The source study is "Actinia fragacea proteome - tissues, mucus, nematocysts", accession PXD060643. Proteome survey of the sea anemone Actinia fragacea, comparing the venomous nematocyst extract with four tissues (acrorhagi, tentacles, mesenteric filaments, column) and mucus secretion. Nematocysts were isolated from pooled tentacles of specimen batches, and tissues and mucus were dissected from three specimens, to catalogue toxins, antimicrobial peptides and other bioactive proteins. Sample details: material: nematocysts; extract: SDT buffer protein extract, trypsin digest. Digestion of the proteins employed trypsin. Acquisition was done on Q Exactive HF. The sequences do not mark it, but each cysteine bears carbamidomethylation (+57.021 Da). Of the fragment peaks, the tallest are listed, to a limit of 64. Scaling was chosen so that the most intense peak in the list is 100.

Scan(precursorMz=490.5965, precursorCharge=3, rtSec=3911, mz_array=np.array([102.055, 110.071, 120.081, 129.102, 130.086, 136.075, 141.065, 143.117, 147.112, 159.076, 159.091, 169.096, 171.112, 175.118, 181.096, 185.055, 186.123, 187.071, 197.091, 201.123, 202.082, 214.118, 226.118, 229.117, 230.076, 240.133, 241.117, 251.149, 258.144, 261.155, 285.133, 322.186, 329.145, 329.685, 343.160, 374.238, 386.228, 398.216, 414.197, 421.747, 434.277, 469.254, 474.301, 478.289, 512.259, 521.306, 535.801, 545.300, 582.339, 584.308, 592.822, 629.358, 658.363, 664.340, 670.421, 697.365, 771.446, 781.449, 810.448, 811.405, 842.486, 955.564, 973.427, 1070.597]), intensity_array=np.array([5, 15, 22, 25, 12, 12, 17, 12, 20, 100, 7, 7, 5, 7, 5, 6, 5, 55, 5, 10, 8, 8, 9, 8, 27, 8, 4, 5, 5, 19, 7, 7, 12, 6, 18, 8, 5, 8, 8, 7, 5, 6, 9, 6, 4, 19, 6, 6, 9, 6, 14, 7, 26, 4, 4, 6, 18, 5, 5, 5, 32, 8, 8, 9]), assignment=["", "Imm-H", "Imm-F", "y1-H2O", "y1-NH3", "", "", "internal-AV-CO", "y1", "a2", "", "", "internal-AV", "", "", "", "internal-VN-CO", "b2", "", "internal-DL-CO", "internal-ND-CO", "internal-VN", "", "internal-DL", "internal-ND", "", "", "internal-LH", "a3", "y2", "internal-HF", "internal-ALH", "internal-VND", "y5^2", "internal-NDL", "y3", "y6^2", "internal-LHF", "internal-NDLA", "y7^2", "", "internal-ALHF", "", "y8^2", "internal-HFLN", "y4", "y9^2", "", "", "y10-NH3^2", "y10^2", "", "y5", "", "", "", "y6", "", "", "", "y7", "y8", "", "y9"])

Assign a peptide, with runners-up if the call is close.
1) DAVNDLALHFLNK (99%)